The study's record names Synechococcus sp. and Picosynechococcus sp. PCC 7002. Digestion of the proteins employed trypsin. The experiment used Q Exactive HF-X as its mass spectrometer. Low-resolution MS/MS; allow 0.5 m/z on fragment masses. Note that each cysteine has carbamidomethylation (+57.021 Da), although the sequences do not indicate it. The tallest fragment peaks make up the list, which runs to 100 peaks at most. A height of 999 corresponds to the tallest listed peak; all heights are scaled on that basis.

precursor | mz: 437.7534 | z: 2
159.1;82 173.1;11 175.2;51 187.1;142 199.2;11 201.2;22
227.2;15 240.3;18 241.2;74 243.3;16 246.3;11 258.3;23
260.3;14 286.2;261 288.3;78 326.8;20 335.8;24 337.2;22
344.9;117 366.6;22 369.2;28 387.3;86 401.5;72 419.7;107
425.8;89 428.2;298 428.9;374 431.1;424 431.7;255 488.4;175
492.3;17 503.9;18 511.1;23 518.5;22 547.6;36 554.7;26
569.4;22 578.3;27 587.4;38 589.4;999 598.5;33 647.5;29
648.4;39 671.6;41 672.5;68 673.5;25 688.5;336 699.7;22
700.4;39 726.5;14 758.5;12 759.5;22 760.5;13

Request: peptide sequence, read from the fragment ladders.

Precursor: m/z 437.7534; charge: 2+; neutral mass: 873.492 Da.

y ladder as read from the C-terminus, with water plus a proton (19.018) as the base:
y1 175.2: +156.2 = R
y2 288.3: +113.1 = L/I
y4 488.4: +200.1 = possibly A + E, or L/I + S, or T + V
y5 589.4: +101.0 = T
y6 688.5: +99.1 = V
y7 759.5: +71.0 = A
From the last y ion up to MH+: 115.0 = D

From the N-terminus, the b series, with one proton (1.007) as its origin:
b? 187.1: +186.1 = possibly W, or A + D, or E + G, or S + V
b? 286.2: +99.1 = V
b? 387.3: +101.1 = T
b? 587.4: +200.1 = possibly A + E, or L/I + S, or T + V
b? 700.4: +113.0 = L/I
(MH+ - H2O) less the final b ion: 156.1 = R

The steps fix DAVT(200.1 Da)LR, where a mass stands for residues that they leave open. L is written for L/I.

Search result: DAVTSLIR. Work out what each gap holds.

200.1: SL, 200.116 by calculation
Whole peptide: calculated 873.492 Da, measured 873.492.

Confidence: confident, 99%
Ion assignments: 159.1 is a2 | 175.2 is y1 | 187.1 is b2 | 258.3 is a3 | 286.2 is b3 | 288.3 is y2 | 344.9 is y6²⁺ | 369.2 is b4-H2O | 387.3 is b4 | 428.9 is parent-H2O²⁺ | 488.4 is y4 | 569.4 is b6-H2O | 587.4 is b6 | 589.4 is y5 | 688.5 is y6 | 700.4 is b7 | 759.5 is y7 | 760.5 is y7 iso1